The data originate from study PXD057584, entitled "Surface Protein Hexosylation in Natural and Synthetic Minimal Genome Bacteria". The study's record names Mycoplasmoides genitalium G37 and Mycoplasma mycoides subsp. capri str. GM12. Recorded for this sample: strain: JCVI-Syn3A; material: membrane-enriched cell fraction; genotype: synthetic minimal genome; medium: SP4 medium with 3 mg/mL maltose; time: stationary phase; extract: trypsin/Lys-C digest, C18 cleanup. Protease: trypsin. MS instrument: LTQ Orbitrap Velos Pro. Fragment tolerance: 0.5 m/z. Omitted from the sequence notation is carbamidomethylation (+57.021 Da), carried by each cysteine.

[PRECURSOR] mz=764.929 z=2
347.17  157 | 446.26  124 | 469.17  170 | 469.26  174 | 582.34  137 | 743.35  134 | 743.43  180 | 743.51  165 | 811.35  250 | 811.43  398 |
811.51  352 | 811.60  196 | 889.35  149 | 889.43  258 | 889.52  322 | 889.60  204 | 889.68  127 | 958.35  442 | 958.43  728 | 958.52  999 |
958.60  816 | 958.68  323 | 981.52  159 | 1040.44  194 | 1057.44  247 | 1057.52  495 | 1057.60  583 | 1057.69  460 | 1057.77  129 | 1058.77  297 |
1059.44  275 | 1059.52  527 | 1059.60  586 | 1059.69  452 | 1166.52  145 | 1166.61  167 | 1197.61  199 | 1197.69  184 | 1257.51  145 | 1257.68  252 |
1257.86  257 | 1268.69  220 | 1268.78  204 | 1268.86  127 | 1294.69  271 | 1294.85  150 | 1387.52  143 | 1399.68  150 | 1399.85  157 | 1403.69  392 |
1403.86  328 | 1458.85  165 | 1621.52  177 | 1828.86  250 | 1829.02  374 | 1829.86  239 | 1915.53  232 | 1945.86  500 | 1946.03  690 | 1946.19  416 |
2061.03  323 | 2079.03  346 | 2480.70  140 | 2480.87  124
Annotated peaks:
  469.26 y5
  582.34 y6 +L
  811.43 y8 +TQ
  958.52 y9 +F
  1057.60 y10 +V
  1257.86 y12 +SL
  1197.61 b11
  1268.69 b12 +A
  1040.44 y10-NH3
Peptide: SALSLVFTQLHAGGK [90%]
Modified residues: none
Chemical formula: C69H113N19O20
Neutral mass: 1527.843 Da
Residues the ladder does not order: S1-L3, S4-L5, T8-Q9, G13-K15